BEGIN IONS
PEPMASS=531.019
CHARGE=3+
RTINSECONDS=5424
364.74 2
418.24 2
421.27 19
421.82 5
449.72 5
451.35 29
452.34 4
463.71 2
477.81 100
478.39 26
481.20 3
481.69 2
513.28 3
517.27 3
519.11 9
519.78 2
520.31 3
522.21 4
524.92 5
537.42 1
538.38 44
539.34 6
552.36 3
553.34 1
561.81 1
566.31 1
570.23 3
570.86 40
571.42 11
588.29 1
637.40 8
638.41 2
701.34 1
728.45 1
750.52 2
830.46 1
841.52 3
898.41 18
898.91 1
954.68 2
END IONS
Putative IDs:
1) [+304.2071]-VNPLLLVSK[+304.2071] - secure
Explained intensity: 67% | Bond coverage: 5 of 8 | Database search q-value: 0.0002 | Taxon: Streptomyces formicae
Fragment annotation: 451.35 [y1], 538.38 [y2], 637.40 [y3], 364.74 [b4^2], 841.52 [b5], 421.27 [b5^2], 477.81 [b6^2], 570.86 [b8^2], 452.34 [y1 isotope], 539.34 [y2 isotope], 638.41 [y3 isotope]

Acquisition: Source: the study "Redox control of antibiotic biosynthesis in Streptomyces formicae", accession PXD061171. The sample was sourced from Streptomyces formicae. Recorded for this sample: material: whole-cell biomass; medium: SFM agar; time: 5 days growth. The digestion used trypsin. Mass spectrometer: Orbitrap Eclipse. Fragmentation method: CID. Fragments were measured at unit resolution, so match them within 0.5 m/z.